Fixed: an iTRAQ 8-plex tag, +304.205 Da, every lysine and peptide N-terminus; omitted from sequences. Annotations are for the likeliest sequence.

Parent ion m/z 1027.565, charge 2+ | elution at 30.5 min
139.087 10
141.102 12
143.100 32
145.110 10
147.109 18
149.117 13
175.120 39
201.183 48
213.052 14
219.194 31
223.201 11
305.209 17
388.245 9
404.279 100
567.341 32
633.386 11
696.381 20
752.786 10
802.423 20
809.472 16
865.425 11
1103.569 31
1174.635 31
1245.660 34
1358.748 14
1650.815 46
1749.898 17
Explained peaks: 175.120: y_1, 404.279: b_1, 567.341: b_2, 696.381: b_3, 809.472: b_4, 1103.569: y_12, 1174.635: y_13, 1245.660: y_14, 1358.748: y_15, 1650.815: y_17
ID: VYELAAGGTAVGTGLNTR 0.90
Chemical formula: C82[13C]7H148N25[15N]O29 | Share of listed intensity explained: 55% | Bonds covered: 7 of 17 | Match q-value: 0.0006 | From protein: Fumarate hydratase, mitochondrial (FH, A0A3Q1FPX0) | Residues: 225-242 | Precursor neutral mass: 2053.115 Da | Order taken from the database: G7-T17

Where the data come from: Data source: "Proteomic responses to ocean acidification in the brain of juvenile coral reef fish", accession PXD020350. This sample is of Acanthochromis polyacanthus origin. The sample: material: whole brain; time: juvenile, 5 weeks old; extract: protein, tryptic peptides, SCX fractionated; mixed channels: control and elevated CO2 (short-term, long-term, inter-generational) for sensitive and tolerant parental phenotypes. Cleavage enzyme: trypsin. Measured on Q Exactive HF.